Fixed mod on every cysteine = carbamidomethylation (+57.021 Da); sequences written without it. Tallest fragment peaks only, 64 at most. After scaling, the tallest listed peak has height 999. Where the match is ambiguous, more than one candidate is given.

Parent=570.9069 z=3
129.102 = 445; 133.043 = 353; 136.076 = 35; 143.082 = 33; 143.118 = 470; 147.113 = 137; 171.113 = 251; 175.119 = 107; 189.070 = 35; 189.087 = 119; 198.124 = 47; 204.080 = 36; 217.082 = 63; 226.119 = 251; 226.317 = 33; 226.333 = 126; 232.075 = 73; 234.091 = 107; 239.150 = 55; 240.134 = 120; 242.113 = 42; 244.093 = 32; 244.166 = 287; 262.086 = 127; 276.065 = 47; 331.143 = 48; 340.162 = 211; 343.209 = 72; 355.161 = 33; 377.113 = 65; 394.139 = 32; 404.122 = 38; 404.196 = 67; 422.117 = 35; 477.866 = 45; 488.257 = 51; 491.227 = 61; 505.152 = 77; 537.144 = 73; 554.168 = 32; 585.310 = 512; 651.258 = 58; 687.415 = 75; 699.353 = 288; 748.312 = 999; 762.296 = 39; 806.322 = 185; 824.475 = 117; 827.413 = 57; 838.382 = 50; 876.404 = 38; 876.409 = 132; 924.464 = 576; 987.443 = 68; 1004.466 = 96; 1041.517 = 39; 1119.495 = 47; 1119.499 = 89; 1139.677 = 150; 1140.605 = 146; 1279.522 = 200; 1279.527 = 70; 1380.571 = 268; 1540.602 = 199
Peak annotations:
* 147.113 = y1 +K
* 244.166 = y2 +P
* 404.196 = y3 +C
* 491.227 = y4 +S
* 651.258 = y5 +C
* 748.312 = y6 +P
* 876.409 = y7 +K
* 1004.466 = y8 +Q
* 1119.495 = y9 +D
* 1279.522 = y10 +C
* 1380.571 = y11 +T
* 1540.602 = y12 +C
* 806.322 = y13²⁺ +A
* 171.113 = b2 +VA
* 331.143 = b3 +C
* 129.102 = y1-H2O
* 987.443 = y8-NH3
* 762.296 = y12-NH3²⁺
* 143.118 = a2
* 204.080 = int. AC-CO
* 232.075 = int. AC
* 234.091 = int. CT-CO
* 244.093 = int. DQ
* 262.086 = int. CT
* 276.065 = int. CD
* 377.113 = int. TCD
* 404.122 = int. CDQ
* 422.117 = int. CTC
* 505.152 = int. PCSC
* 537.144 = int. CTCD
* 133.043 = imm. C(cam)
Shortlist:
1. VACTCDQKPCSCPK | secure, 99%
PTMs: only the fixed ones | Monoisotopic mass: 1709.6994 Da | Error: -0.3 ppm | Share of listed intensity explained: 58% | Bond coverage: 13 of 13 | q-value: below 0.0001 | Protein: Glutamate decarboxylase 2 (Gad2, Q05683) | Position in protein: 71-84 | Protein's organism: Rattus norvegicus | Precursor neutral mass: 1709.699 Da

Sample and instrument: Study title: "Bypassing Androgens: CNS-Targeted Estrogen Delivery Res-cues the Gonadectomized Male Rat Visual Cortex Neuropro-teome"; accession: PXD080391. The sample was prepared from Rattus norvegicus. Recorded for this sample: strain: Brown Norway; material: visual cortex. The sample was digested using trypsin. Spectra were acquired on Orbitrap Exploris 480.